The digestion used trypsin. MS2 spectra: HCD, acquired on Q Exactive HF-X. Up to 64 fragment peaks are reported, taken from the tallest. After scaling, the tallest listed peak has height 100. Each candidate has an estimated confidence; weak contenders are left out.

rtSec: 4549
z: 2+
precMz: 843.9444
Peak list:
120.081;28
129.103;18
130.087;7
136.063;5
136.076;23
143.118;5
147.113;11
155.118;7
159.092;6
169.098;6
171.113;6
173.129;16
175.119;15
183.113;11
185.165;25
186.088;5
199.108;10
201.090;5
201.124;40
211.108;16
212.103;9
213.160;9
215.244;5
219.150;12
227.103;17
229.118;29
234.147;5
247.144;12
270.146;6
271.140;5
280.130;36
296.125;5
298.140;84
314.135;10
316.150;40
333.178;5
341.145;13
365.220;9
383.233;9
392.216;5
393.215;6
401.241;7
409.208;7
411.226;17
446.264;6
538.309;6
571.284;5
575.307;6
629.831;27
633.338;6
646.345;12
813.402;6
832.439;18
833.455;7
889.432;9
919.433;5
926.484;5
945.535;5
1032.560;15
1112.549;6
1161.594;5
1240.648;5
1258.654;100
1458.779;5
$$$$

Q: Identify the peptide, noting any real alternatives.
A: {"EVSIPESISVAELADK": 0.99}

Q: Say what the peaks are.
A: 129.103 = y_1-H2O | 130.087 = y_1-NH3 | 143.118 = int. VA-CO | 147.113 = y_1 | 171.113 = int. VA | 199.108 = int. PE-CO | 201.124 = a_2 | 211.108 = b_2-H2O | 227.103 = int. PE | 229.118 = b_2 | 296.125 = int. PES-H2O | 298.140 = b_3-H2O | 314.135 = int. PES | 316.150 = b_3 | 333.178 = y_3 | 411.226 = b_4-H2O | 446.264 = y_4 | 575.307 = y_5 | 629.831 = y_12(2+) | 646.345 = y_6 | 832.439 = y_8 | 945.535 = y_9 | 1032.560 = y_10 | 1161.594 = y_11 | 1240.648 = y_12-H2O | 1258.654 = y_12 | 1458.779 = y_14